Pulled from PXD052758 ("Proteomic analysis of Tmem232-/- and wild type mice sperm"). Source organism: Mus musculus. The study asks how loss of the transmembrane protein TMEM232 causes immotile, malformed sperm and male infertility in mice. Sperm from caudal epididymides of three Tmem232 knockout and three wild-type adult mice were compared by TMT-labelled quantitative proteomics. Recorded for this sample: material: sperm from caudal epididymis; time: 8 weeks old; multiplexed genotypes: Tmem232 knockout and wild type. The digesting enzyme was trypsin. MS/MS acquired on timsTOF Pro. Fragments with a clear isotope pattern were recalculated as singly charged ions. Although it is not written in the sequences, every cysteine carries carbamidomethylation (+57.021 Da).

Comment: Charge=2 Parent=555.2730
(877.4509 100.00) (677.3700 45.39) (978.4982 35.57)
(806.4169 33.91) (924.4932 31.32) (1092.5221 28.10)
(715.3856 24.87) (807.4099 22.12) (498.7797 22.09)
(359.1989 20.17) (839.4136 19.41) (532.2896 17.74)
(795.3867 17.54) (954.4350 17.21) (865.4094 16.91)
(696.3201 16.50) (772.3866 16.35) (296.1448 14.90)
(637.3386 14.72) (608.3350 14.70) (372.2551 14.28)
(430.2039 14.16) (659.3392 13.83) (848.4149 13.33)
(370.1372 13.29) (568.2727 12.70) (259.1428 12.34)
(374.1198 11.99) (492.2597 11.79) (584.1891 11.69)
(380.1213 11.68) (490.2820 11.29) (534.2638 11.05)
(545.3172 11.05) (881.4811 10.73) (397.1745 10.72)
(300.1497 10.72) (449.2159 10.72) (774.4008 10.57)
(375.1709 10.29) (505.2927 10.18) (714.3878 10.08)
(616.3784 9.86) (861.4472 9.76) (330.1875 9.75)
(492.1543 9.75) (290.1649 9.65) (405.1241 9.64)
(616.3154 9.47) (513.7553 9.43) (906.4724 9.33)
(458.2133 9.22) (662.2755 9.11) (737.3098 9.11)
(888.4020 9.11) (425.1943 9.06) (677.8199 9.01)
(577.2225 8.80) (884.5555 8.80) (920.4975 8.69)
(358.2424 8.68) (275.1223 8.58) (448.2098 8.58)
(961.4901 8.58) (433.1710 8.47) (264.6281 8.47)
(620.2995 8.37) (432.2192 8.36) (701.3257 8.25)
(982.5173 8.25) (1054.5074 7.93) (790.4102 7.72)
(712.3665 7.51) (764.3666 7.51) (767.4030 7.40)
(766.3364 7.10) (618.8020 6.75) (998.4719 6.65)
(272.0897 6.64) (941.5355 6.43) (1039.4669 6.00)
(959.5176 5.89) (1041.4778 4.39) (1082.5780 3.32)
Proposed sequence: MTAEQFLNR (fairly high)
PTMs: none
Chemical formula: C47H76N14O15S
Calculated mass: 1108.5335 Da
Intensity explained: 21%
Bond coverage: 4 of 8
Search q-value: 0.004
Source protein: UBX domain-containing protein 11 (Ubxn11, Q9D572)
Protein's organism: Mus musculus
Neutral mass: 1108.531 Da
Annotated peaks: y5 677.3700, y6 806.4169, y7 877.4509, y8 978.4982, b4 433.1710, y4-NH3 532.2896